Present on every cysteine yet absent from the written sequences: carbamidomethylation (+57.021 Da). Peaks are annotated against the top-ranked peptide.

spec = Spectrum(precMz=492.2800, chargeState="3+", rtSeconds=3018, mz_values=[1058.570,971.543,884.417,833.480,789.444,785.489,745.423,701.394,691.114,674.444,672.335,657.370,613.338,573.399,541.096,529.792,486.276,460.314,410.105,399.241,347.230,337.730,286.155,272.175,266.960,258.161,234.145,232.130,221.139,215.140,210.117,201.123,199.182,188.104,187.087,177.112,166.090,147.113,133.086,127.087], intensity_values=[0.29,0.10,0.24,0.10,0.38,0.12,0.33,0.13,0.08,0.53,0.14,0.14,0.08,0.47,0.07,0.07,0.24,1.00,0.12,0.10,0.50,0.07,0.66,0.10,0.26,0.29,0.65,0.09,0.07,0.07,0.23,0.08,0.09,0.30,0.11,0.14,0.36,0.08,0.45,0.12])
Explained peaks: y1 at 147.113, y2 at 234.145, y3 at 347.230, y4 at 460.314, y5 at 573.399, y6 at 674.444, y6++ at 337.730, b2 at 286.155, b3 at 399.241, b4 at 486.276, b6 at 672.335, y9-H2O at 971.543, y10-H2O at 1058.570, y10-H2O++ at 529.792, b8-H2O at 884.417, a2 at 258.161, IS internal at 201.123, TL internal at 215.140
Putative peptide: VWISGEETLIISK
Conf.: almost certain
Modifications: none
Calculated mass: 1473.8079 Da
Share of listed intensity explained: 59%
Cleavages seen: 10 of 12
Protein's organism: Homo sapiens
Observed mass: 1473.818 Da

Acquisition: The sample was obtained from Homo sapiens. enzyme=trypsin. Which fragmentation method? HCD.